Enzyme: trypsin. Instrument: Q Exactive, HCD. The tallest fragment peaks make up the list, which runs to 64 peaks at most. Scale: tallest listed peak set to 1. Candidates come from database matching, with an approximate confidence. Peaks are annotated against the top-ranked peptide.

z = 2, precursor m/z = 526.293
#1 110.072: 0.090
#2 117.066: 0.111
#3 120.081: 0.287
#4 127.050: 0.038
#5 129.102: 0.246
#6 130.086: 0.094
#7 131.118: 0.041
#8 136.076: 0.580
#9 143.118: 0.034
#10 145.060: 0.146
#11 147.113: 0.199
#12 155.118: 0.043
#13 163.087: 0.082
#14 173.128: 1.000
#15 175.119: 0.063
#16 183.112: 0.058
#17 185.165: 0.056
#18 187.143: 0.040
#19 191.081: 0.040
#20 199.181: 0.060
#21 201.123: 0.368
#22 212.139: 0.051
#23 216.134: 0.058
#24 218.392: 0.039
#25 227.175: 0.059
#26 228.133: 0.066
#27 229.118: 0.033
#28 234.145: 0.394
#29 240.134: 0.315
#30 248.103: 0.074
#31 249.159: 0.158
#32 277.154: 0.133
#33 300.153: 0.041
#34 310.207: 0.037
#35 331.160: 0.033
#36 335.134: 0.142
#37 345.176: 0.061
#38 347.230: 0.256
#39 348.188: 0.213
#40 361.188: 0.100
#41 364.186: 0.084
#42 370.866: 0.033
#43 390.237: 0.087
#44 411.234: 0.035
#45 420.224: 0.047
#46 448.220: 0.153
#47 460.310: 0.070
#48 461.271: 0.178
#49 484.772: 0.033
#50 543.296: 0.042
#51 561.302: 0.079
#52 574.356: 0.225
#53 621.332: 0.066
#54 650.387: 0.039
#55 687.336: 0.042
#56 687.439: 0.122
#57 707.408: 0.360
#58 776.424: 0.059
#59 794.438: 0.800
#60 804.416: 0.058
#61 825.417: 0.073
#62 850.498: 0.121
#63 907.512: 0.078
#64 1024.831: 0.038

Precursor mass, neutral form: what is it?
Multiplying (m/z − 1.00728) by 2 gives a neutral mass of 1050.571 Da.

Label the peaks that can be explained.
147.113 is y1; 234.145 is y2; 347.230 is y3; 460.310 is y4; 650.387 is y5; 707.408 is y6; 794.438 is y7; 145.060 is b2; 345.176 is b4; 129.102 is y1-H2O; 130.086 is y1-NH3; 216.134 is y2-H2O; 776.424 is y7-H2O; 127.050 is b2-H2O; 240.134 is b3-H2O; 117.066 is a2; 335.134 is int. SGW(+3.99); 361.188 is int. GW(+3.99)I; 448.220 is int. LSGW(+3.99)

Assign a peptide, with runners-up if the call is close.
#1 GSLSGW(+3.99)ILSK 90%